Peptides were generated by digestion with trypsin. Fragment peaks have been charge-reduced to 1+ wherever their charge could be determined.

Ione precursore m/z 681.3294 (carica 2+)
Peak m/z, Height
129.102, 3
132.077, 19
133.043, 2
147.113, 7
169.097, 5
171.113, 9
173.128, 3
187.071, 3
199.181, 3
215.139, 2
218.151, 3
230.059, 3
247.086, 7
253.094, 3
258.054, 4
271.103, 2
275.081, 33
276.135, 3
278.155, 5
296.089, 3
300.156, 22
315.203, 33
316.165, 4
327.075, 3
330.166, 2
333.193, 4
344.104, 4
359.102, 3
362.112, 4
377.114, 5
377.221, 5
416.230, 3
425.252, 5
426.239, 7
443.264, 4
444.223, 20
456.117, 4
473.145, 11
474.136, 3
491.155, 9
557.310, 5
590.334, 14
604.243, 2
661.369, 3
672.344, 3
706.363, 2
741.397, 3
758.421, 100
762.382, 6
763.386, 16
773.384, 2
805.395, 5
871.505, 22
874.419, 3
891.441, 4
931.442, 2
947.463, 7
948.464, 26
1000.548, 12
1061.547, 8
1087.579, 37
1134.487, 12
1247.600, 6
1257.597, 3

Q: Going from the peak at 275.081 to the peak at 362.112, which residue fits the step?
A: A residue mass of 87.032, that of serine (S), matches the observed gap of 87.031.

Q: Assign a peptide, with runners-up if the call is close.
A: NC(+57.02)SELPAFQPAK
How sure: almost certain

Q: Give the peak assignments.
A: y1-H2O+ = 129.102; imm(C(cam)) = 133.043; y1+ = 147.113; int. PA = 169.097; y2+ = 218.151; a2+ = 247.086; b2-NH3+ = 258.054; b2+ = 275.081; int. FQ = 276.135; y3+ = 315.203; int. PAF = 316.165; int. SEL = 330.166; b3-H2O+ = 344.104; int. C(+57.02)SE-H2O = 359.102; b3+ = 362.112; int. C(+57.02)SE = 377.114; y4-H2O+ = 425.252; y4-NH3+ = 426.239; y4+ = 443.264; int. PAFQ = 444.223; b4-H2O+ = 473.145; b4+ = 491.155; y5+ = 590.334; b5+ = 604.243; y6+ = 661.369; y7-NH3+ = 741.397; y7+ = 758.421; y8+ = 871.505; y9+ = 1000.548; y10+ = 1087.579; y11+ = 1247.600

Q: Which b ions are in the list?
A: b2, b3, b4 and b5.

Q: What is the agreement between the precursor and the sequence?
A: The error is -0.2 ppm relative to the theoretical m/z of 681.3295.

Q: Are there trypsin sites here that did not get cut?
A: Missed cleavages: none.

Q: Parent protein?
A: Histone acetyltransferase type B catalytic subunit (LOC113499639, A0A7E5W667, Trichoplusia ni), residues 278 to 289.